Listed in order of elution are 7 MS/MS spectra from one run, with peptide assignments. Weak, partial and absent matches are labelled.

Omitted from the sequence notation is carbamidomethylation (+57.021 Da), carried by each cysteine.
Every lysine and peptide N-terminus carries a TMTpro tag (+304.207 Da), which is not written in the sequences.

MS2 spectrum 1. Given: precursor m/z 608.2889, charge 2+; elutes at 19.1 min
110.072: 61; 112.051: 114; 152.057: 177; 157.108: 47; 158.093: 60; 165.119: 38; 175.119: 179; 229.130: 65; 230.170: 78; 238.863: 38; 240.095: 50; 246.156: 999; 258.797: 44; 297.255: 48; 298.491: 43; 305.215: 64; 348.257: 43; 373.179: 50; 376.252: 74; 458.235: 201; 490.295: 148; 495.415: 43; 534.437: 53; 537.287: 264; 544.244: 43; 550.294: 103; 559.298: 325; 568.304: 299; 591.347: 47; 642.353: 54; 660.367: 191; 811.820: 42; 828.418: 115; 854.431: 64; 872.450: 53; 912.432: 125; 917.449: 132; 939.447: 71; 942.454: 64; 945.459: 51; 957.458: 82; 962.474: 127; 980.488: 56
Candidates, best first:
1. ANTS(+79.97)PDAR, probability 0.98
Mods: phosphorylation on S4; Molecular formula: C40[13C]7H80N13[15N]2O20P; Mass error: +1.3 ppm; Bond coverage: 6 of 7
Fragment ions:
110.072: 61 [?]; 112.051: 114 [?]; 152.057: 177 [?]; 157.108: 47 [y(1)-H2O]; 158.093: 60 [y(1)-NH3]; 165.119: 38 [?]; 175.119: 179 [y(1)]; 229.130: 65 [y(2)-NH3]; 230.170: 78 [?]; 238.863: 38 [?]; 240.095: 50 [?]; 246.156: 999 [y(2)]; 258.797: 44 [?]; 297.255: 48 [?]; 298.491: 43 [?]; 305.215: 64 [whole tag]; 348.257: 43 [a(1)]; 373.179: 50 [?]; 376.252: 74 [b(1)]; 458.235: 201 [y(4)]; 490.295: 148 [b(2)]; 495.415: 43 [?]; 534.437: 53 [?]; 537.287: 264 [?]; 544.244: 43 [?]; 550.294: 103 [?]; 559.298: 325 [prec-H3PO4^2+]; 568.304: 299 [?]; 591.347: 47 [b(3)]; 642.353: 54 [?]; 660.367: 191 [b(4)-H3PO4]; 811.820: 42 [?]; 828.418: 115 [?]; 854.431: 64 [?]; 872.450: 53 [b(6)-H3PO4]; 912.432: 125 [?]; 917.449: 132 [?]; 939.447: 71 [?]; 942.454: 64 [?]; 945.459: 51 [?]; 957.458: 82 [?]; 962.474: 127 [?]; 980.488: 56 [?]

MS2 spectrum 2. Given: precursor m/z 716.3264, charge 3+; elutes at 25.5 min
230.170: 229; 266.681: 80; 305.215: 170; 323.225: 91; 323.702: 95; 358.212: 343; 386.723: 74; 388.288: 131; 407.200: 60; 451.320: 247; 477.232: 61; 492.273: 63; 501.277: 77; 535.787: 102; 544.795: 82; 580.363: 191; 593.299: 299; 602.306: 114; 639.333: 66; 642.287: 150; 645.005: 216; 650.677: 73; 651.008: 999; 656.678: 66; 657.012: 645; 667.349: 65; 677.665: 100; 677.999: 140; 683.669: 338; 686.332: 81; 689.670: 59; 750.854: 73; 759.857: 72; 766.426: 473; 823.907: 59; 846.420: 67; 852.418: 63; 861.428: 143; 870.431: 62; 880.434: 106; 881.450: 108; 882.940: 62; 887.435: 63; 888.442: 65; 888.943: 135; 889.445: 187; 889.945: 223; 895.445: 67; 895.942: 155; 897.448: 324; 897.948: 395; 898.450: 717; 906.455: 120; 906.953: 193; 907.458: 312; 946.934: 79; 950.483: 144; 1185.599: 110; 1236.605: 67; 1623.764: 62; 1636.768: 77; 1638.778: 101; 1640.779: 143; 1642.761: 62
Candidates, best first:
1. ARNS(+79.97)GTQS(+79.97)DGEEK, probability 0.80
2. ARNS(+79.97)GT(+79.97)QSDGEEK, probability 0.20
The site of the modification is ambiguous.
Fragment ions for the first candidate:
230.170: 229 [?]; 266.681: 80 [b(2)^2+]; 305.215: 170 [whole tag]; 323.225: 91 [?]; 323.702: 95 [b(3)^2+]; 358.212: 343 [b(4)-H3PO4^2+]; 386.723: 74 [b(5)-H3PO4^2+]; 388.288: 131 [?]; 407.200: 60 [b(4)^2+]; 451.320: 247 [y(1)]; 477.232: 61 [b(6)-H2O^2+]; 492.273: 63 [?]; 501.277: 77 [b(7)-H3PO4^2+]; 535.787: 102 [?]; 544.795: 82 [?]; 580.363: 191 [y(2)]; 593.299: 299 [?]; 602.306: 114 [?]; 639.333: 66 [?]; 642.287: 150 [b(9)-H3PO4^2+]; 645.005: 216 [?]; 650.677: 73 [?]; 651.008: 999 [?]; 656.678: 66 [?]; 657.012: 645 [?]; 667.349: 65 [?]; 677.665: 100 [?]; 677.999: 140 [?]; 683.669: 338 [prec-H3PO4^3+]; 686.332: 81 [?]; 689.670: 59 [?]; 750.854: 73 [?]; 759.857: 72 [?]; 766.426: 473 [y(4)]; 823.907: 59 [?]; 846.420: 67 [?]; 852.418: 63 [?]; 861.428: 143 [?]; 870.431: 62 [?]; 880.434: 106 [?]; 881.450: 108 [y(5)]; 882.940: 62 [?]; 887.435: 63 [?]; 888.442: 65 [?]; 888.943: 135 [?]; 889.445: 187 [?]; 889.945: 223 [?]; 895.445: 67 [?]; 895.942: 155 [?]; 897.448: 324 [?]; 897.948: 395 [?]; 898.450: 717 [?]; 906.455: 120 [?]; 906.953: 193 [?]; 907.458: 312 [?]; 946.934: 79 [?]; 950.483: 144 [y(6)-H3PO4]; 1185.599: 110 [?]; 1236.605: 67 [y(9)-H3PO4]; 1623.764: 62 [?]; 1636.768: 77 [?]; 1638.778: 101 [?]; 1640.779: 143 [?]; 1642.761: 62 [?]

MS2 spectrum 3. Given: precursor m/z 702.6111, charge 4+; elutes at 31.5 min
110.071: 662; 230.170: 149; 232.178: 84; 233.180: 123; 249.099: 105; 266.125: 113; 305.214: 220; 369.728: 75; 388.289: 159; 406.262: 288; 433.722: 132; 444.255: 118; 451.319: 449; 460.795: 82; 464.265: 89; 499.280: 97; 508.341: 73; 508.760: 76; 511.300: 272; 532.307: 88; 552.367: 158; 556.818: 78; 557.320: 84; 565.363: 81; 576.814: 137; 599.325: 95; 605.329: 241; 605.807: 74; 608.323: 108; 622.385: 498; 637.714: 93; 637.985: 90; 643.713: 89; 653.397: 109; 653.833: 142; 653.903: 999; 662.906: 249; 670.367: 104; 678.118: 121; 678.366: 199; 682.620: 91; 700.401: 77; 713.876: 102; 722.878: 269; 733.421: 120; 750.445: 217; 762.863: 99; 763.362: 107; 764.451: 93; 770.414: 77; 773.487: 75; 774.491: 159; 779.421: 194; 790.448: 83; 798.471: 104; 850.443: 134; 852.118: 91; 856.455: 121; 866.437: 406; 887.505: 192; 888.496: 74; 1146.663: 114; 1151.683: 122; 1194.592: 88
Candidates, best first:
1. KNS(+79.97)GCGYSIHQHQGNK, probability 0.90
2. KNSGCGYS(+79.97)IHQHQGNK, probability 0.10
The site of the modification is ambiguous.
Mods: phosphorylation on S3; Molecular formula: C98[13C]21H191N30[15N]6O37PS; Mass error: -0.1 ppm; Bond coverage: 6 of 15
Fragment ions for the first candidate:
110.071: 662 [imm. H]; 230.170: 149 [?]; 232.178: 84 [?]; 233.180: 123 [?]; 249.099: 105 [?]; 266.125: 113 [?]; 305.214: 220 [whole tag]; 369.728: 75 [?]; 388.289: 159 [?]; 406.262: 288 [?]; 433.722: 132 [?]; 444.255: 118 [y(5)^2+]; 451.319: 449 [y(1)]; 460.795: 82 [b(3)-H3PO4^2+]; 464.265: 89 [?]; 499.280: 97 [?]; 508.341: 73 [?]; 508.760: 76 [?]; 511.300: 272 [?]; 532.307: 88 [?]; 552.367: 158 [?]; 556.818: 78 [?]; 557.320: 84 [?]; 565.363: 81 [y(2)]; 576.814: 137 [y(7)^2+]; 599.325: 95 [?]; 605.329: 241 [?]; 605.807: 74 [?]; 608.323: 108 [?]; 622.385: 498 [y(3)]; 637.714: 93 [?]; 637.985: 90 [?]; 643.713: 89 [?]; 653.397: 109 [?]; 653.833: 142 [?]; 653.903: 999 [?]; 662.906: 249 [?]; 670.367: 104 [?]; 678.118: 121 [prec-H3PO4^4+]; 678.366: 199 [prec-H3PO4^4+ isotope]; 682.620: 91 [?]; 700.401: 77 [?]; 713.876: 102 [?]; 722.878: 269 [b(8)-H3PO4^2+]; 733.421: 120 [y(4)-NH3]; 750.445: 217 [y(4)]; 762.863: 99 [b(8)-H2O^2+]; 763.362: 107 [b(8)-NH3^2+]; 764.451: 93 [?]; 770.414: 77 [?]; 773.487: 75 [?]; 774.491: 159 [?]; 779.421: 194 [b(9)-H3PO4^2+]; 790.448: 83 [?]; 798.471: 104 [?]; 850.443: 134 [?]; 852.118: 91 [?]; 856.455: 121 [?]; 866.437: 406 [?]; 887.505: 192 [y(5)]; 888.496: 74 [?]; 1146.663: 114 [?]; 1151.683: 122 [?]; 1194.592: 88 [?]

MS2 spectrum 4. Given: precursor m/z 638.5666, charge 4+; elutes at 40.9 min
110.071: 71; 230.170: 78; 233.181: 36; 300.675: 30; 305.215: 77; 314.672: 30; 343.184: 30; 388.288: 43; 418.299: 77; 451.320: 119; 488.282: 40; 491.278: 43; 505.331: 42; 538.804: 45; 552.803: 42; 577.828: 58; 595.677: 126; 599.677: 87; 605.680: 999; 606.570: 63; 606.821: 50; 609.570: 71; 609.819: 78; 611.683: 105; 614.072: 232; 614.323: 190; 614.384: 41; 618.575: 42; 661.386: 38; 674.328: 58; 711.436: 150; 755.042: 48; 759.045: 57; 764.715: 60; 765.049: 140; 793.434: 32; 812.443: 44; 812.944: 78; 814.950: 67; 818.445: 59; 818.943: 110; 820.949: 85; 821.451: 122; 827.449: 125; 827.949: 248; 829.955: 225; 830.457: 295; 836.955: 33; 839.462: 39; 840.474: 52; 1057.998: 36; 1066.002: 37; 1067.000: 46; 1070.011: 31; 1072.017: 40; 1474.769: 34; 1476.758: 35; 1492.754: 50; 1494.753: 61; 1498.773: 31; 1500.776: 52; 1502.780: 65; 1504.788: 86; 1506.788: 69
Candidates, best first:
1. EGHGS(+79.97)SSFDRELEREK, probability 0.35
2. EGHGSS(+79.97)SFDRELEREK, probability 0.30
3. EGHGSSS(+79.97)FDRELEREK, probability 0.25
The site of the modification is ambiguous.
Fragment ions for the first candidate:
110.071: 71 [imm. H]; 230.170: 78 [?]; 233.181: 36 [?]; 300.675: 30 [?]; 305.215: 77 [whole tag]; 314.672: 30 [b(3)^2+]; 343.184: 30 [b(4)^2+]; 388.288: 43 [?]; 418.299: 77 [?]; 451.320: 119 [y(1)]; 488.282: 40 [?]; 491.278: 43 [b(2)]; 505.331: 42 [?]; 538.804: 45 [?]; 552.803: 42 [?]; 577.828: 58 [?]; 595.677: 126 [?]; 599.677: 87 [?]; 605.680: 999 [?]; 606.570: 63 [?]; 606.821: 50 [?]; 609.570: 71 [?]; 609.819: 78 [?]; 611.683: 105 [?]; 614.072: 232 [prec-H3PO4^4+]; 614.323: 190 [prec-H3PO4^4+ isotope]; 614.384: 41 [?]; 618.575: 42 [?]; 661.386: 38 [?]; 674.328: 58 [?]; 711.436: 150 [?]; 755.042: 48 [?]; 759.045: 57 [?]; 764.715: 60 [?]; 765.049: 140 [?]; 793.434: 32 [?]; 812.443: 44 [?]; 812.944: 78 [?]; 814.950: 67 [?]; 818.445: 59 [?]; 818.943: 110 [?]; 820.949: 85 [?]; 821.451: 122 [?]; 827.449: 125 [?]; 827.949: 248 [?]; 829.955: 225 [?]; 830.457: 295 [?]; 836.955: 33 [?]; 839.462: 39 [?]; 840.474: 52 [?]; 1057.998: 36 [?]; 1066.002: 37 [?]; 1067.000: 46 [?]; 1070.011: 31 [?]; 1072.017: 40 [?]; 1474.769: 34 [?]; 1476.758: 35 [?]; 1492.754: 50 [?]; 1494.753: 61 [?]; 1498.773: 31 [?]; 1500.776: 52 [?]; 1502.780: 65 [?]; 1504.788: 86 [?]; 1506.788: 69 [?]

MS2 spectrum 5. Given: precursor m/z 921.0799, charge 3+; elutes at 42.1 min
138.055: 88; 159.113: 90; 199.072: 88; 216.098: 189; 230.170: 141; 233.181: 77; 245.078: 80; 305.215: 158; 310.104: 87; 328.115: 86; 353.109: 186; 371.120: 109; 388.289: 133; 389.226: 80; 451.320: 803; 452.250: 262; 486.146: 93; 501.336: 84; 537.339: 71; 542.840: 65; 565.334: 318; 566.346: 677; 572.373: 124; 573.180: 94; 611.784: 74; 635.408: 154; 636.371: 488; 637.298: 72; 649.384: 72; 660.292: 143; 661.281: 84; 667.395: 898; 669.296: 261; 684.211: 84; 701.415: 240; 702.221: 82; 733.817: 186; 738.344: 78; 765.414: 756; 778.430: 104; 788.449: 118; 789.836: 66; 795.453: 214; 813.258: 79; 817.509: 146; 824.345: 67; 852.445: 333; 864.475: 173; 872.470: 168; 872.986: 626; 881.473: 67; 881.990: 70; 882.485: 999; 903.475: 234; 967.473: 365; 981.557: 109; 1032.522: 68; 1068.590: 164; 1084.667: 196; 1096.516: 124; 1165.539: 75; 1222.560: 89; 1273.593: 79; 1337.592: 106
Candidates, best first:
1. M(+15.99)LAESDES(+79.97)GDEESVSQTDK, probability 0.99
Mods: oxidation on M1 and phosphorylation on S8; Molecular formula: C96[13C]14H180N23[15N]4O50PS; Mass error: -0.1 ppm; Bond coverage: 14 of 18
Fragment ions:
138.055: 88 [?]; 159.113: 90 [?]; 199.072: 88 [?]; 216.098: 189 [int(SQ)]; 230.170: 141 [?]; 233.181: 77 [?]; 245.078: 80 [int(DE)]; 305.215: 158 [whole tag]; 310.104: 87 [?]; 328.115: 86 [?]; 353.109: 186 [?]; 371.120: 109 [?]; 388.289: 133 [?]; 389.226: 80 [y(4)-H2O^2+]; 451.320: 803 [y(1)]; 452.250: 262 [b(1)]; 486.146: 93 [?]; 501.336: 84 [b(2)-CH4SO]; 537.339: 71 [a(2)]; 542.840: 65 [?]; 565.334: 318 [b(2)]; 566.346: 677 [y(2)]; 572.373: 124 [b(3)-CH4SO]; 573.180: 94 [?]; 611.784: 74 [?]; 635.408: 154 [?]; 636.371: 488 [b(3)]; 637.298: 72 [?]; 649.384: 72 [y(3)-H2O]; 660.292: 143 [?]; 661.281: 84 [?]; 667.395: 898 [y(3)]; 669.296: 261 [?]; 684.211: 84 [?]; 701.415: 240 [b(4)-CH4SO]; 702.221: 82 [?]; 733.817: 186 [?]; 738.344: 78 [?]; 765.414: 756 [b(4)]; 778.430: 104 [y(4)-NH3]; 788.449: 118 [b(5)-CH4SO]; 789.836: 66 [?]; 795.453: 214 [y(4)]; 813.258: 79 [?]; 817.509: 146 [?]; 824.345: 67 [?]; 852.445: 333 [b(5)]; 864.475: 173 [y(5)-H2O]; 872.470: 168 [?]; 872.986: 626 [?]; 881.473: 67 [?]; 881.990: 70 [?]; 882.485: 999 [y(5)]; 903.475: 234 [b(6)-CH4SO]; 967.473: 365 [b(6)]; 981.557: 109 [y(6)]; 1032.522: 68 [b(7)-CH4SO]; 1068.590: 164 [y(7)]; 1084.667: 196 [?]; 1096.516: 124 [b(7)]; 1165.539: 75 [b(8)-H3PO4]; 1222.560: 89 [b(9)-H3PO4]; 1273.593: 79 [?]; 1337.592: 106 [b(10)-H3PO4]

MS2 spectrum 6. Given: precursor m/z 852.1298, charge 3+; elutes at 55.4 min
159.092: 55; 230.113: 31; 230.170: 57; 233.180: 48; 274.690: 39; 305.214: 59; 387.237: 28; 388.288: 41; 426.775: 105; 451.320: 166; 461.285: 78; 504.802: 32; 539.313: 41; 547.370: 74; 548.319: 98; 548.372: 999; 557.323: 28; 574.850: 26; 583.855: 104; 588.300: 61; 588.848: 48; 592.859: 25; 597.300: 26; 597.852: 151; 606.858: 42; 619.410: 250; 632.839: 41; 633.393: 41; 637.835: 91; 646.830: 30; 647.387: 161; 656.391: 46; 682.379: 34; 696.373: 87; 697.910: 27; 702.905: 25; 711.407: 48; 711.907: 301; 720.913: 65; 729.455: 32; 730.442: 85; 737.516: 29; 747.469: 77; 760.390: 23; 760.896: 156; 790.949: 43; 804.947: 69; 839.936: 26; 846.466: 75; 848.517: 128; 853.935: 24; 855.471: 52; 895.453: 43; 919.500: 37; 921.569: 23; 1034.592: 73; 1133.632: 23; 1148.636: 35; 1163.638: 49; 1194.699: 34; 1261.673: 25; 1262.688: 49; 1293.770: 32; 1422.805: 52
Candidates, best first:
1. KDS(+79.97)SSVVEWTQAPK, probability 0.95
Mods: phosphorylation on S3; Molecular formula: C92[13C]21H184N21[15N]6O36P; Mass error: +0.6 ppm; Bond coverage: 10 of 13
Fragment ions:
159.092: 55 [imm. W]; 230.113: 31 [int(TQ)]; 230.170: 57 [?]; 233.180: 48 [?]; 274.690: 39 [y(2)^2+]; 305.214: 59 [whole tag]; 387.237: 28 [?]; 388.288: 41 [?]; 426.775: 105 [b(2)^2+]; 451.320: 166 [y(1)]; 461.285: 78 [b(3)-H3PO4^2+]; 504.802: 32 [b(4)-H3PO4^2+]; 539.313: 41 [?]; 547.370: 74 [?]; 548.319: 98 [b(5)-H3PO4^2+]; 548.372: 999 [y(2)]; 557.323: 28 [?]; 574.850: 26 [?]; 583.855: 104 [?]; 588.300: 61 [b(5)-H2O^2+]; 588.848: 48 [?]; 592.859: 25 [?]; 597.300: 26 [b(5)^2+]; 597.852: 151 [b(6)-H3PO4^2+]; 606.858: 42 [?]; 619.410: 250 [y(3)]; 632.839: 41 [?]; 633.393: 41 [?]; 637.835: 91 [b(6)-H2O^2+]; 646.830: 30 [?]; 647.387: 161 [b(7)-H3PO4^2+]; 656.391: 46 [?]; 682.379: 34 [?]; 696.373: 87 [b(7)^2+]; 697.910: 27 [?]; 702.905: 25 [?]; 711.407: 48 [?]; 711.907: 301 [b(8)-H3PO4^2+]; 720.913: 65 [?]; 729.455: 32 [y(4)-H2O]; 730.442: 85 [y(4)-NH3]; 737.516: 29 [b(1)]; 747.469: 77 [y(4)]; 760.390: 23 [?]; 760.896: 156 [b(8)^2+]; 790.949: 43 [?]; 804.947: 69 [b(9)-H3PO4^2+]; 839.936: 26 [?]; 846.466: 75 [?]; 848.517: 128 [y(5)]; 853.935: 24 [b(9)^2+]; 855.471: 52 [b(10)-H3PO4^2+]; 895.453: 43 [b(10)-H2O^2+]; 919.500: 37 [b(11)-H3PO4^2+]; 921.569: 23 [b(3)-H3PO4]; 1034.592: 73 [y(6)]; 1133.632: 23 [?]; 1148.636: 35 [?]; 1163.638: 49 [y(7)]; 1194.699: 34 [b(6)-H3PO4]; 1261.673: 25 [?]; 1262.688: 49 [?]; 1293.770: 32 [b(7)-H3PO4]; 1422.805: 52 [b(8)-H3PO4]

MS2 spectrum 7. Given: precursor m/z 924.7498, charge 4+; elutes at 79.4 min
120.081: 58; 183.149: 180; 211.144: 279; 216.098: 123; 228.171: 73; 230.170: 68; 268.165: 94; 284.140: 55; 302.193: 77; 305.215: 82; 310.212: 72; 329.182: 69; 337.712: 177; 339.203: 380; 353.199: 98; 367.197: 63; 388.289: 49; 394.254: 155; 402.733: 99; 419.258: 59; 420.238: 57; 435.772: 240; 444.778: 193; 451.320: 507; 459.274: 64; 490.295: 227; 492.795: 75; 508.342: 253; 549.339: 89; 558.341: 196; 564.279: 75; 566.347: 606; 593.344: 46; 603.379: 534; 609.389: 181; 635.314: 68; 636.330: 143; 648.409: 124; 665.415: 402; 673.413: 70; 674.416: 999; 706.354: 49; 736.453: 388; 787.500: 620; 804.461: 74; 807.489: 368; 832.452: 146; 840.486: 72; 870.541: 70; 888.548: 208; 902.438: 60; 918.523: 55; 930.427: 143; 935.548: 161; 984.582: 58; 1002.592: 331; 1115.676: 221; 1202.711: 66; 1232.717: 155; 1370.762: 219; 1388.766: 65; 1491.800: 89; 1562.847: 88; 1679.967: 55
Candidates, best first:
1. NAIAITNISSSDAPLQPLVSS(+79.97)PSLQAAVDK, probability 0.75
2. NAIAITNISSSDAPLQPLVS(+79.97)SPSLQAAVDK, probability 0.20
The site of the modification is ambiguous.
Fragment ions for the first candidate:
120.081: 58 [?]; 183.149: 180 [int(PL-CO)]; 211.144: 279 [int(PL)]; 216.098: 123 [int(TN)]; 228.171: 73 [?]; 230.170: 68 [?]; 268.165: 94 [?]; 284.140: 55 [?]; 302.193: 77 [?]; 305.215: 82 [whole tag]; 310.212: 72 [int(PLV)]; 329.182: 69 [int(ITN)]; 337.712: 177 [?]; 339.203: 380 [int(PLQ)]; 353.199: 98 [?]; 367.197: 63 [?]; 388.289: 49 [?]; 394.254: 155 [?]; 402.733: 99 [?]; 419.258: 59 [b(1)]; 420.238: 57 [?]; 435.772: 240 [?]; 444.778: 193 [?]; 451.320: 507 [y(1)]; 459.274: 64 [y(6)-H2O^2+]; 490.295: 227 [b(2)]; 492.795: 75 [?]; 508.342: 253 [?]; 549.339: 89 [int(PLQPL)]; 558.341: 196 [?]; 564.279: 75 [?]; 566.347: 606 [y(2)]; 593.344: 46 [?]; 603.379: 534 [b(3)]; 609.389: 181 [?]; 635.314: 68 [?]; 636.330: 143 [?]; 648.409: 124 [int(PLQPLV)]; 665.415: 402 [y(3)]; 673.413: 70 [?]; 674.416: 999 [b(4)]; 706.354: 49 [?]; 736.453: 388 [y(4)]; 787.500: 620 [b(5)]; 804.461: 74 [?]; 807.489: 368 [y(5)]; 832.452: 146 [?]; 840.486: 72 [?]; 870.541: 70 [b(6)-H2O]; 888.548: 208 [b(6)]; 902.438: 60 [?]; 918.523: 55 [y(6)-NH3]; 930.427: 143 [?]; 935.548: 161 [y(6)]; 984.582: 58 [b(7)-H2O]; 1002.592: 331 [b(7)]; 1115.676: 221 [b(8)]; 1202.711: 66 [b(9)]; 1232.717: 155 [y(9)]; 1370.762: 219 [?]; 1388.766: 65 [y(11)-H3PO4]; 1491.800: 89 [b(12)]; 1562.847: 88 [b(13)]; 1679.967: 55 [?]

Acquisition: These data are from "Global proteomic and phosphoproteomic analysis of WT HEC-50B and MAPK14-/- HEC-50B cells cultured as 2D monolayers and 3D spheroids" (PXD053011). The sample is from Homo sapiens. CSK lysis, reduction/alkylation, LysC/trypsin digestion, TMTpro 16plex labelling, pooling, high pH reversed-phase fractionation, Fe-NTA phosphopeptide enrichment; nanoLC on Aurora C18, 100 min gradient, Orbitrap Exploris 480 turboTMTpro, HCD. Sample conditions: strain: HEC-50B; material: cells; time: 12 days culture; extract: phosphopeptides (Fe-NTA enrichment); mixed conditions: wild type and MAPK14 knockout, 2D monolayer and 3D spheroid; fraction: 4. Enzyme used for proteolysis: trypsin. MS instrument: Orbitrap Exploris 480 | fragmentation: HCD.